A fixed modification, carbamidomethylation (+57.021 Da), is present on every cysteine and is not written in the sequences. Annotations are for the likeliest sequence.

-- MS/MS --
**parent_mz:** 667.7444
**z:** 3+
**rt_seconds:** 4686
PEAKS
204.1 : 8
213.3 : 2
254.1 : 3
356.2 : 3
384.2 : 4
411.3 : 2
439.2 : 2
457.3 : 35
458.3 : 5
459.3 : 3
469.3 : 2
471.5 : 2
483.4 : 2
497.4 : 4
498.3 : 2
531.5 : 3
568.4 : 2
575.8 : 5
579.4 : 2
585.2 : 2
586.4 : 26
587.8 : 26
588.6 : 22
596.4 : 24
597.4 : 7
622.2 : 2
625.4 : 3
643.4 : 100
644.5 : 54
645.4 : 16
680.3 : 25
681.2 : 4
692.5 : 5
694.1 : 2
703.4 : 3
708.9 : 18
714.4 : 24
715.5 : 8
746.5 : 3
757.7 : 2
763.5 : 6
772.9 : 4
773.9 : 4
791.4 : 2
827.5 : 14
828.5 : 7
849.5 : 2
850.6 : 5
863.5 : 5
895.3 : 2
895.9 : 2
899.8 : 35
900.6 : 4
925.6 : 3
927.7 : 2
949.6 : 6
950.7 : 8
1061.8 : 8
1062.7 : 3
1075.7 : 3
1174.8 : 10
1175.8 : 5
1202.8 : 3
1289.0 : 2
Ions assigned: 204.1 (y2), 457.3 (y5), 586.4 (y6), 643.4 (y7), 714.4 (y8), 827.5 (y9), 703.4 (y15(2+)), 213.3 (b2), 384.2 (b5), 497.4 (b6), 596.4 (b7), 849.5 (b10), 1061.8 (b12), 531.5 (b12(2+)), 1174.8 (b13), 587.8 (b13(2+)), 680.3 (b15(2+)), 708.9 (b16(2+)), 899.8 (b20(2+)), 625.4 (y7-H2O), 458.3 (y5+i), 597.4 (b7+i), 715.5 (y8+i), 828.5 (y9+i), 1062.7 (b12+i), 1175.8 (b13+i)
Putative peptide: VLGGGLVPGVVILLAGEPGVGK
Est. probability: 0.99
Also possible: none found
Modifications: none
Elemental formula: C93H161N23O25
Calculated mass: 2000.2034 Da
Precursor error: +4.0 ppm
Matched intensity: 67%
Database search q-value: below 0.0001
Protein's organism: Cutibacterium granulosum
Observed mass: 2000.211 Da

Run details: Species sampled: Cutibacterium granulosum DSM 20700. Proteolysis: trypsin. Acquisition: CID on Orbitrap Fusion Lumos. Fragment masses are of low resolution, good to about 0.5 m/z.